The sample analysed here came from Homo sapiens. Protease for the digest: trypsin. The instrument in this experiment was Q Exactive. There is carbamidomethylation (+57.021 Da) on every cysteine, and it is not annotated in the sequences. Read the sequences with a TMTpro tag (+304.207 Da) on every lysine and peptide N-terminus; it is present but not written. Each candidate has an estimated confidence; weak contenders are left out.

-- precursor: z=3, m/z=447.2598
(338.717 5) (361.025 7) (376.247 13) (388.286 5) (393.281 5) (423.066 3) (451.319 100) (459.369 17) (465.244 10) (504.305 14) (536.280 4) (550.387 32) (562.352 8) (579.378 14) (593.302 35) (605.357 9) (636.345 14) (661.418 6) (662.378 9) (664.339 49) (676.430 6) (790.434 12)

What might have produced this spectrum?
- CAGAPQK (prob. 99%)

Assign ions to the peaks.
y1 at 451.319, b4 at 664.339, b3 at 593.302, a4 at 636.345, y2 at 579.378, b1 at 465.244, y2-NH3 at 562.352, y3 at 676.430, y3++ at 338.717, b2 at 536.280